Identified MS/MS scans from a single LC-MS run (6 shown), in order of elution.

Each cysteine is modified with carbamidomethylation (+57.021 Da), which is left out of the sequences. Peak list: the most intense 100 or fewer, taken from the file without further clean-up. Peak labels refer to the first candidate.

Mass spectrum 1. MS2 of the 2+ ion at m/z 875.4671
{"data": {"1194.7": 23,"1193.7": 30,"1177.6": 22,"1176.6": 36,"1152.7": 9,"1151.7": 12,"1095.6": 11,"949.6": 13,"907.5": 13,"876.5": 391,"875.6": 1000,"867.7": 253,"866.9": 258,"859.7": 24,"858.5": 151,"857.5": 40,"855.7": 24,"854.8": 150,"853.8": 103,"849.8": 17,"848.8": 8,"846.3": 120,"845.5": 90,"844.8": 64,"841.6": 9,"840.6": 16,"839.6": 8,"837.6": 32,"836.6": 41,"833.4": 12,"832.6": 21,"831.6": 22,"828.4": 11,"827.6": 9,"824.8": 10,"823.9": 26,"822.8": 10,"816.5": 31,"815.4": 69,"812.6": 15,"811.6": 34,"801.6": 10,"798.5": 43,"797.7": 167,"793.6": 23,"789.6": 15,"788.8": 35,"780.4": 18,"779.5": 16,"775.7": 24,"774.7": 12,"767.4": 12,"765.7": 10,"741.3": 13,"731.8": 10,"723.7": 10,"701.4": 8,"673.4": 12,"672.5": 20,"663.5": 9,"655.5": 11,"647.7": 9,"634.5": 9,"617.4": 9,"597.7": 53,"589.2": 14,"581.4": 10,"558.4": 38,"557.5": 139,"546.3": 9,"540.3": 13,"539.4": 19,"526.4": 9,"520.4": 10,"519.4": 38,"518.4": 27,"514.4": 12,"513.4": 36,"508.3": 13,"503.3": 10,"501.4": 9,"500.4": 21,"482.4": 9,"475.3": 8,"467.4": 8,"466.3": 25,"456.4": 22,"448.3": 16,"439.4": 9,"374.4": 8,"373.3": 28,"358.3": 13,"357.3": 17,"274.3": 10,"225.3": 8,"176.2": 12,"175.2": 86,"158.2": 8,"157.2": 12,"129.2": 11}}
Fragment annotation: 175.2 y1+ +R, 456.4 y4+ +PAI, 557.5 y5+ +T, 672.5 y6+ +D, 797.7 y14++, 793.6 b7+, 949.6 b8+ +R, 1193.7 b10+ +ED, 157.2 y1-H2O+, 1176.6 b10-NH3+, 129.2 a1+, 558.4 y5+ iso1, 1177.6 b10-NH3+ iso1, 1194.7 b10+ iso1
Potential peptides:
1) RIGHTVEREDTPAIR (confidence 90%)
Share of listed intensity explained: 14% | Backbone bonds with an ion: 7 of 14 | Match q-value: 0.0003 | Source protein: Large ribosomal subunit protein uL30 (rpmD, P0AG53) | Protein positions: 31-45 | Stretches of unproven order: I2-E7, P12-I14

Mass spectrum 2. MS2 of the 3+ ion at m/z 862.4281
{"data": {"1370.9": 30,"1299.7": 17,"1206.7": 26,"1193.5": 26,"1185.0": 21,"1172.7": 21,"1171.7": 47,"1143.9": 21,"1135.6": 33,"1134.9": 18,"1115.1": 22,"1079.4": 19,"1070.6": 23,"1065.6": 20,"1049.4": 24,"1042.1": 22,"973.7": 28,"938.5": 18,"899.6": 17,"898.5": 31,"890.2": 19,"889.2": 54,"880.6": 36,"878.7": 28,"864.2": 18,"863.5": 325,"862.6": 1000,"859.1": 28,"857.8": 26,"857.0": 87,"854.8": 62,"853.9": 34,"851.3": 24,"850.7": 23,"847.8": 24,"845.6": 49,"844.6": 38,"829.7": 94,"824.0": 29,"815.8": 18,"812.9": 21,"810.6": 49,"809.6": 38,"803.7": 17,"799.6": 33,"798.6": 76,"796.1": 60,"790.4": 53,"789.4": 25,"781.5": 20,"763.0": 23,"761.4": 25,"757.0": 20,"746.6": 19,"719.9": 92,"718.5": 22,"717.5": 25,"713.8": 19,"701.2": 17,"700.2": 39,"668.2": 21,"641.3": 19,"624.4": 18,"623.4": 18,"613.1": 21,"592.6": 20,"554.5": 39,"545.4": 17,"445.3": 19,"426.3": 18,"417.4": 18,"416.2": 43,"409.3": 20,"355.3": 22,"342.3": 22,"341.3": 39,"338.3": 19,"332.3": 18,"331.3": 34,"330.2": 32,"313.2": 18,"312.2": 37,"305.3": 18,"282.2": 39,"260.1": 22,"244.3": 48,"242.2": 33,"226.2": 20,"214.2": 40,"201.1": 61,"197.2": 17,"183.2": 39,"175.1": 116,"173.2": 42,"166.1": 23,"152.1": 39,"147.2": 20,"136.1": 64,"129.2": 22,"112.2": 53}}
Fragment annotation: 175.1 y1+ +R, 331.3 y2+ +R, 166.1 y2++, 717.5 y6+, 554.5 y9++ +YNI, 746.6 y13++, 889.2 y15++ +ER, 1079.4 y19++, 719.9 y19+++, 1143.9 y20++ +E, 763.0 y20+++, 1193.5 y21++ +V, 796.1 y21+++, 829.7 y22+++ +T, 201.1 b2+ +VT, 623.4 b6+, 312.2 b6++, 809.6 b8+ +AD, 938.5 b9+ +E, 878.7 b16++, 183.2 b2-H2O+, 282.2 b3-H2O+, 173.2 a2+, 136.1 imm(Y)
Potential peptides:
1) VTVEGHADERGTPEYNISLGERR (confidence 99%)
Share of listed intensity explained: 23% | Backbone bonds with an ion: 13 of 22 | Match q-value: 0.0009 | Source protein: Peptidoglycan-associated lipoprotein (pal, P0A913) | Protein positions: 103-125 | Stretches of unproven order: G5-H6, A7-D8, G11-E14, Y15-N16, S18-E21

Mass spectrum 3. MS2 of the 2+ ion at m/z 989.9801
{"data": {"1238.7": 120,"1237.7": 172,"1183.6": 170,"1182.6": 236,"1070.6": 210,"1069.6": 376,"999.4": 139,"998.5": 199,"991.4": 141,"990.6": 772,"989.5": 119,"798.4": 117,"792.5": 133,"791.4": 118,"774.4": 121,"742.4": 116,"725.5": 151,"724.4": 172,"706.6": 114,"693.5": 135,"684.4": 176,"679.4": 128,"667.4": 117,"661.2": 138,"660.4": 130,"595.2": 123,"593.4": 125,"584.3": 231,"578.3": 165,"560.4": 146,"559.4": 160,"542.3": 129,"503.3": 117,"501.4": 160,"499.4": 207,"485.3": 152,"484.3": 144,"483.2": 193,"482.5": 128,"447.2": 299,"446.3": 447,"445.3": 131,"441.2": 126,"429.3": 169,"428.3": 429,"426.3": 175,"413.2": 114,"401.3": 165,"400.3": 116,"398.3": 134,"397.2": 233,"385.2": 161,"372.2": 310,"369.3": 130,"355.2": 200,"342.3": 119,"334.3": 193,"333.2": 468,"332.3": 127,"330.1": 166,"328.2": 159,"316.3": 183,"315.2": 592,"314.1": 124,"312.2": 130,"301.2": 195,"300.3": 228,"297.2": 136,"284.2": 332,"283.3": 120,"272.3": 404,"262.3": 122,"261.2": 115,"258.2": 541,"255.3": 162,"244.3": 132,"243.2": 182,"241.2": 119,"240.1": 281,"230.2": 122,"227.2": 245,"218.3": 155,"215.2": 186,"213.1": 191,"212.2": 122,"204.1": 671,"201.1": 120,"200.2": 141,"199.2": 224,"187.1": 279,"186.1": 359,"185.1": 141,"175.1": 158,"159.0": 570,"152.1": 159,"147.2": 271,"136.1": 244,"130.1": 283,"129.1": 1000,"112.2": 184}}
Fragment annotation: 147.2 y1+ +K, 204.1 y2+ +G, 333.2 y3+ +E, 446.3 y4+ +I, 559.4 y5+ +I, 660.4 y6+ +T, 791.4 y7+ +M, 1237.7 y11+, 258.2 b2+ +EQ, 501.4 b4+ +WG, 742.4 b6+ +KL, 129.1 y1-H2O+, 186.1 y2-H2O+, 315.2 y3-H2O+, 428.3 y4-H2O+, 240.1 b2-H2O+, 426.3 b3-H2O+, 483.2 b4-H2O+, 724.4 b6-H2O+, 230.2 a2+, 159.0 imm(W), 1238.7 y11+ iso1
Potential peptides:
1) EQWGKLTDDDMTIIEGK (confidence 98%)
Share of listed intensity explained: 34% | Backbone bonds with an ion: 10 of 16 | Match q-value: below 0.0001 | Source protein: UPF0337 protein YjbJ (yjbJ, P68207) | Protein positions: 19-35 | Stretches of unproven order: E1-Q2, W3-G4, K5-L6, T7-D10

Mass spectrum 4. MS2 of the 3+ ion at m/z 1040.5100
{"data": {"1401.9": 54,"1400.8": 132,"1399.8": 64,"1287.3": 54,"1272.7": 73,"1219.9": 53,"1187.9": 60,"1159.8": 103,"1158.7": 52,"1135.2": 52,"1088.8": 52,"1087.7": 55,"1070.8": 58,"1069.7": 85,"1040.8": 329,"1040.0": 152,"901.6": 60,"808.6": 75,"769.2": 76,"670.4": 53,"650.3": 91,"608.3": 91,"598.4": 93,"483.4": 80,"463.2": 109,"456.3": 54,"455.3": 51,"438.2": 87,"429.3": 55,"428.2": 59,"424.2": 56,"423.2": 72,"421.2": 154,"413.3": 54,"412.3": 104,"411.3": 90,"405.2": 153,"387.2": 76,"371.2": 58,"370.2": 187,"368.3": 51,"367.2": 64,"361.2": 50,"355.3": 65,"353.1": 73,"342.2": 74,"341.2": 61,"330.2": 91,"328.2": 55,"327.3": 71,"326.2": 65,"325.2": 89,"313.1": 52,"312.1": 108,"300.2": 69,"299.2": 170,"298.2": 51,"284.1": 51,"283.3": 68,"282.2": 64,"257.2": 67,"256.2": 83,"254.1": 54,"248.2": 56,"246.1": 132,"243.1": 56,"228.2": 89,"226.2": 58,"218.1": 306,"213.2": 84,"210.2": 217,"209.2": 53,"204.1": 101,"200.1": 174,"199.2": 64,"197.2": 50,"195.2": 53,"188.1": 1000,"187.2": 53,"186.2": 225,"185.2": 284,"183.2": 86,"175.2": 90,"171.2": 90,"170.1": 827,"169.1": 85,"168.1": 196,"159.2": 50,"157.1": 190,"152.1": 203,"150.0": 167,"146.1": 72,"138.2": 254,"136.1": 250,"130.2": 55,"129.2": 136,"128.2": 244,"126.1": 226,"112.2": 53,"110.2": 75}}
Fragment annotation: 218.1 y2+ +AK, 355.3 y3+ +H, 412.3 y4+ +G, 598.4 y5+ +W, 808.6 y14++, 185.2 b2+ +AI, 256.2 b3+ +A, 370.2 b4+ +N, 483.4 b5+ +I, 200.1 y2-H2O+, 157.1 a2+, 228.2 a3+, 1069.7 y9+ or b20++, 110.2 imm(H), 136.1 imm(Y), 159.2 imm(W), 371.2 b4+ iso1
Potential peptides:
1) AIANIAQGLESCLYLGNM[Oxidation]DSLRDWGHAK (confidence 90%)
Share of listed intensity explained: 20% | Backbone bonds with an ion: 9 of 27 | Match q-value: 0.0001 | Source protein: GDP-mannose 4,6-dehydratase (gmd, P0AC90) | Protein positions: 204-231 | Stretches of unproven order: A1-I2, A6-Y14, L15-D23, A27-K28

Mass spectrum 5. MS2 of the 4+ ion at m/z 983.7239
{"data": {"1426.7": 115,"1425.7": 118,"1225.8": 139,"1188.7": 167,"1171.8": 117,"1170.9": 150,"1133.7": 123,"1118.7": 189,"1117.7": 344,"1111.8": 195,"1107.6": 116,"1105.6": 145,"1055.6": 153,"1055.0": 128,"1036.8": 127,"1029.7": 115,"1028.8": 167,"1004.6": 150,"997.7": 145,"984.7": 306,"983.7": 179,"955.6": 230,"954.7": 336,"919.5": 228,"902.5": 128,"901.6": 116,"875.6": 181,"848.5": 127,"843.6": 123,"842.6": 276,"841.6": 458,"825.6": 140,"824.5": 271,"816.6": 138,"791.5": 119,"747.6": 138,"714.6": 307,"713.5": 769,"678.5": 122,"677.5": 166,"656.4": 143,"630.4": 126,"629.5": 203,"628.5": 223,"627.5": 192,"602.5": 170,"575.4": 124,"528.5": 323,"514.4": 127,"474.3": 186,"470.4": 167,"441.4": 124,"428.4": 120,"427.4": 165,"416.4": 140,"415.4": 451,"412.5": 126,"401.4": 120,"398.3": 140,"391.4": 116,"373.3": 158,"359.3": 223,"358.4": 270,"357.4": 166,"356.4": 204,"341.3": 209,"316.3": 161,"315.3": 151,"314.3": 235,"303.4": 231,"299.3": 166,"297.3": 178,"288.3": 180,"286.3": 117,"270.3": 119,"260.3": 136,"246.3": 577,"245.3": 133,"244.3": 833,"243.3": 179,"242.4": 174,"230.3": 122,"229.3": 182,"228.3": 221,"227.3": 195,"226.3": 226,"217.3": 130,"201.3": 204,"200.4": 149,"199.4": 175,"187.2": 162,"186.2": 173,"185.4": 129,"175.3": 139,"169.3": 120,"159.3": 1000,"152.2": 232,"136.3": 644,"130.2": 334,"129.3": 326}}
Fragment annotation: 244.3 y2+ +PK, 358.4 y3+ +N, 415.4 y4+ +G, 528.5 y5+ +L, 656.4 y6+ +Q, 713.5 y7+ +G, 841.6 y8+ +Q, 954.7 y9+ +L, 1117.7 y10+ +Y, 1188.7 y11+ +A, 1170.9 y21++, 246.3 b2+ +MN, 474.3 b4+ +ID, 575.4 b5+ +T, 791.5 b7+ +DT, 919.5 b8+ +Q, 1105.6 b9+ +W, 129.3 y1-H2O+, 130.2 y1-NH3+, 398.3 y4-NH3+, 902.5 b8-NH3+, 341.3 y3-NH3+ or b3-H2O+, 136.3 imm(Y), 159.3 imm(W), 416.4 y4+ iso1, 714.6 y7+ iso1, 842.6 y8+ iso1, 955.6 y9+ iso1, 1118.7 y10+ iso1
Potential peptides:
1) MNIDTDTQWATWEGVLNYYKANEAYLQGQLGNPK (confidence 99%)
Share of listed intensity explained: 46% | Backbone bonds with an ion: 17 of 33 | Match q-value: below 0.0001 | Source protein: Fructose-bisphosphate aldolase class 2 (fbaA, P0AB72) | Protein positions: 286-319 | Stretches of unproven order: M1-N2, I3-D4, D6-T7, A10-E13, G14-E23, P33-K34

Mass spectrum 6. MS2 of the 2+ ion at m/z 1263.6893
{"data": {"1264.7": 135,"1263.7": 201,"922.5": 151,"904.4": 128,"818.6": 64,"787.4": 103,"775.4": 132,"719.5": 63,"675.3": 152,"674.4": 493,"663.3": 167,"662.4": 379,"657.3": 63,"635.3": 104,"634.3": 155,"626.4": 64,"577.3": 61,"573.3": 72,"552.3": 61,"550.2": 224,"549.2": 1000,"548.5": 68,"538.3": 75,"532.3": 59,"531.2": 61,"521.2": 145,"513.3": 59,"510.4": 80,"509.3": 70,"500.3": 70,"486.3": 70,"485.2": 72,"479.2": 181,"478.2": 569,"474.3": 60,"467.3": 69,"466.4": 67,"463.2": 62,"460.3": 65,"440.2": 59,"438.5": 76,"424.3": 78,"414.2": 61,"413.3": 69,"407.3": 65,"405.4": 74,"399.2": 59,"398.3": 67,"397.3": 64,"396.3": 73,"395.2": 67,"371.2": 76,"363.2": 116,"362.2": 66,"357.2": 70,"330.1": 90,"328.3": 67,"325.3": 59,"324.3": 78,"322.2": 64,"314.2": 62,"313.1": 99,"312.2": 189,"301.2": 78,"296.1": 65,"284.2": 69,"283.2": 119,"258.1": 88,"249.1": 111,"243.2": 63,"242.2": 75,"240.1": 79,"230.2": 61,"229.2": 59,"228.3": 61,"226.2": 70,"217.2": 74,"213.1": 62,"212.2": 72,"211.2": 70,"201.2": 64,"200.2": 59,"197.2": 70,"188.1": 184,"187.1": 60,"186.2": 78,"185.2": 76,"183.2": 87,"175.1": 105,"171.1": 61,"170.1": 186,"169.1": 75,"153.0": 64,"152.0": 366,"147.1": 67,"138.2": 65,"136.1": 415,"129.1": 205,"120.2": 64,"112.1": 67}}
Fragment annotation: 147.1 y1+ +K, 362.2 y4+ +SGA, 463.2 y5+ +T, 577.3 y6+ +N, 674.4 y7+ +P, 787.4 y8+ +L, 112.1 b1+ +[Gln->pyro-Glu]-Q, 249.1 b2+ +H, 363.2 b3+ +N, 478.2 b4+ +D, 549.2 b5+ +A, 662.4 b6+ +I, 775.4 b7+ +L, 904.4 b8+ +E, 129.1 y1-H2O+, 200.2 y2-H2O+, 201.2 y2-NH3+, 258.1 y3-NH3+, 531.2 b5-H2O+, 521.2 a5+, 634.3 a6+, 479.2 b4+ iso1, 550.2 b5+ iso1, 663.3 b6+ iso1, 675.3 y7+ iso1
Potential peptides:
1) [Gln->pyro-Glu]-QHNDAILEPLIAAGVTLLPNTSGAK (confidence 90%)
Share of listed intensity explained: 43% | Backbone bonds with an ion: 14 of 24 | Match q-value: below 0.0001 | Source protein: Thiazole synthase (thiG, P58263) | Protein positions: 49-73 | Stretches of unproven order: P9-L17, S22-A24

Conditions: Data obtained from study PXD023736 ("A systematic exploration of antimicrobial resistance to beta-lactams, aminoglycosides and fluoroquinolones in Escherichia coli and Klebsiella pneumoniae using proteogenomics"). The sample material stems from Escherichia coli. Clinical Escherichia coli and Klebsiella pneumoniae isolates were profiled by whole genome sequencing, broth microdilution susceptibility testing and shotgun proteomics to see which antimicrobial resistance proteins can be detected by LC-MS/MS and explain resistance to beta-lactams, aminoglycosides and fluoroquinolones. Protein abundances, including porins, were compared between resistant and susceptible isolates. Conditions of this sample: material: cell pellet; medium: Mueller-Hinton II broth; time: overnight culture. The digestion used trypsin. The spectra come from Orbitrap Fusion Lumos, and fragmentation was by HCD. Fragment m/z values are accurate only to about 0.5.